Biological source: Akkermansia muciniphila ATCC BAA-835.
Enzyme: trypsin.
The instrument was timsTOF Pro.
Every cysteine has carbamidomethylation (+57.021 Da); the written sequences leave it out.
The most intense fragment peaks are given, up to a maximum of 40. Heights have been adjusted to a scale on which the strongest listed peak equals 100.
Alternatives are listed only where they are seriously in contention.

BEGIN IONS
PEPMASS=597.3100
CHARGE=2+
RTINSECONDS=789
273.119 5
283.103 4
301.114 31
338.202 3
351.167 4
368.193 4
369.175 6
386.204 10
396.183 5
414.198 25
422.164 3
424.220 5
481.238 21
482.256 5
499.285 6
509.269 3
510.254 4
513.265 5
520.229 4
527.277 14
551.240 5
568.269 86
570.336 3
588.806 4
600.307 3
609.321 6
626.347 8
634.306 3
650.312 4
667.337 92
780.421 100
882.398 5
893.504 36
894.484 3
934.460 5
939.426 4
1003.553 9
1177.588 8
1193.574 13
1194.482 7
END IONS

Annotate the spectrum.
- y3+ +NYK, 424.220
- y4+ +G, 481.238
- y5+ +S, 568.269
- y6+ +V, 667.337
- y7+ +L, 780.421
- y8+ +I, 893.504
- b3+ +GDQ, 301.114
- b4+ +I, 414.198
- b5+ +L, 527.277
- b6+ +V, 626.347
- y5-NH3+, 551.240
- y6-NH3+, 650.312
- y9-H2O+, 1003.553
- b3-H2O+, 283.103
- b4-H2O+, 396.183
- b5-H2O+, 509.269
- b5-NH3+, 510.254
- b6-NH3+, 609.321
- a3+, 273.119
- a4+, 386.204
- a5+, 499.285
- internal SGNY, 422.164

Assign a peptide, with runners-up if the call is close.
1. GDQILVSGNYK, probability 0.99

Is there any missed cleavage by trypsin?
No missed cleavages.